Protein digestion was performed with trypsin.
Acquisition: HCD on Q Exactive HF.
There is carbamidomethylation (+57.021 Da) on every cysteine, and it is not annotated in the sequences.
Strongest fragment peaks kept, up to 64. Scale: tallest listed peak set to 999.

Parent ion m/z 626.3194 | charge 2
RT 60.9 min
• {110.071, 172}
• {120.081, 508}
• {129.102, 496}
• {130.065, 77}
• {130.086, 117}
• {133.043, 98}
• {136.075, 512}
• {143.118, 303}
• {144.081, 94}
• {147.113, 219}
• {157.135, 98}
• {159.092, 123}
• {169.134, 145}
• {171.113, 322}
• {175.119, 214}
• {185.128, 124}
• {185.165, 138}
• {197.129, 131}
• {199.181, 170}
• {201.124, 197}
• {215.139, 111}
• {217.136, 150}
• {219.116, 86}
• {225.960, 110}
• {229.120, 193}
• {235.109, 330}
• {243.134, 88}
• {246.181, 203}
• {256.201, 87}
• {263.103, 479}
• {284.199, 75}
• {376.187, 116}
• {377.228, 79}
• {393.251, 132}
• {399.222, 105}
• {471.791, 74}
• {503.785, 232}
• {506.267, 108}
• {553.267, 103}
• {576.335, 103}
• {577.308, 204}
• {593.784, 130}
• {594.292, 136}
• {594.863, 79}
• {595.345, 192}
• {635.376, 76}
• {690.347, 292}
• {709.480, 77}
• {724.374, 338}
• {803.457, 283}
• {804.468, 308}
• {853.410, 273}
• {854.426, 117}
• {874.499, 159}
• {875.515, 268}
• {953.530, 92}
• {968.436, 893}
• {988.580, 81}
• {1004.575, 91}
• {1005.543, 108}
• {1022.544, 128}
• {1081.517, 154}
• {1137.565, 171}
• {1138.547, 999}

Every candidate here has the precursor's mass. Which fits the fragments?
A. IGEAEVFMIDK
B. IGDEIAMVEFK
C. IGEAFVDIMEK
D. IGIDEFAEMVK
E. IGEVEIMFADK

Selected: D, IGIDEFAEMVK. For the b and y ions, the match counts are 5 for A, 5 for B, 4 for C, 13 for D and 7 for E.

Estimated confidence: high
Interpreted peaks:
* 120.08 = imm F
* 129.10 = y1-H2O
* 130.09 = y1-NH3
* 143.12 = a2
* 147.11 = y1
* 171.11 = b2
* 246.18 = y2
* 256.20 = a3
* 284.20 = b3
* 377.23 = y3
* 399.22 = b4
* 506.27 = y4
* 577.31 = y5
* 724.37 = y6
* 853.41 = y7
* 968.44 = y8
* 1081.52 = y9
* 1138.55 = y10